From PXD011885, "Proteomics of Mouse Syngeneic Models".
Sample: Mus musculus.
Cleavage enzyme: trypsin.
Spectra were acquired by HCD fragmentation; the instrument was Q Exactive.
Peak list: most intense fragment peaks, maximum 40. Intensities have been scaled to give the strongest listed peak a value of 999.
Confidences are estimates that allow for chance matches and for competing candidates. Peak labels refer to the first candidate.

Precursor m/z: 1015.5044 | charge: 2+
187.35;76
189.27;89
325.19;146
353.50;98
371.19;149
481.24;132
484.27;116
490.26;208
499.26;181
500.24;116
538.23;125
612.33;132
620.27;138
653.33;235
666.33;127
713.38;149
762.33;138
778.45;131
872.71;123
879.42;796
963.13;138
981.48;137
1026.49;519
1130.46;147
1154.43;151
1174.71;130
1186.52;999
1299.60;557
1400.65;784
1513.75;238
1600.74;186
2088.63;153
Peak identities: 490.26 -> y5 | 653.33 -> y6 +Y | 879.42 -> y8 +PE | 1026.49 -> y9 +F | 1186.52 -> y10 +C(cam) | 1299.60 -> y11 +I | 1400.65 -> y12 +T | 1513.75 -> y13 +L | 325.19 -> b3-18 | 499.26 -> b5-18 | 612.33 -> b6-18 | 713.38 -> b7-18
Hits:
* ITQSSLTIC(cam)FPEYTGANK, 0.99
Chemical formula: C89H140N22O30S; Intensity explained: 66%; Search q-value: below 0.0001